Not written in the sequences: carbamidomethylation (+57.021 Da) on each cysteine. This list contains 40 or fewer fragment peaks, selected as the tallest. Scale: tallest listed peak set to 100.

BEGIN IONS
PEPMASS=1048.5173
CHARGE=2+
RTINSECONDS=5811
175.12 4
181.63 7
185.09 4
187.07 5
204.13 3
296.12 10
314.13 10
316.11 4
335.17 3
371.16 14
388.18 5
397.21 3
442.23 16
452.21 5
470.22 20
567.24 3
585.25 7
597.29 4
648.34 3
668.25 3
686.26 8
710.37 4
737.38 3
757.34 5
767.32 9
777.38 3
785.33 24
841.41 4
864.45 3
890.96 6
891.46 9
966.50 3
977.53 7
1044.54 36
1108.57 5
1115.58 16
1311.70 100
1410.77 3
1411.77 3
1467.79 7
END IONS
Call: DAEPSEGVPVAPGIEEALMGK
Match confidence: secure
Modifications: none | Molecular formula: C90H146N22O33S | Share of listed intensity explained: 81% | Bonds covered: 11 of 20 | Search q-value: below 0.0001 | Residues the ladder does not order: D1-A2, P4-E6, P9-V10, P12-I14, E16-L18, G20-K21
Marked peaks: 185.09 = PS internal, 187.07 = b2, 204.13 = y2, 296.12 = EPS-H2O internal, 314.13 = EPS internal, 316.11 = b3, 335.17 = y3, 371.16 = PSEG internal, 397.21 = PGIE internal, 470.22 = PSEGV internal, 597.29 = PGIEEA internal, 648.34 = y6, 668.25 = b7-H2O, 686.26 = b7, 757.34 = a8, 767.32 = b8-H2O, 777.38 = y7, 785.33 = b8, 890.96 = y18 2+, 891.46 = y18 2+ isotope, 1044.54 = y10, 1115.58 = y11, 1311.70 = y13, 1410.77 = y14, 1411.77 = y14 isotope, 1467.79 = y15

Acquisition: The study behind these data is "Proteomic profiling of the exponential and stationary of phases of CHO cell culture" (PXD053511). organism=Cricetulus griseus. Sample conditions: strain: CHO-K1GS (non-antibody producing); material: cell pellet; medium: CD FortiCHO with 4 mM L-glutamine; treatment: cycloheximide before harvest; dose: 100 µg/ml for 5 min; time: 96 h (exponential phase). Protein digestion was performed with trypsin. Fragment spectra were generated by HCD and measured on Orbitrap Eclipse.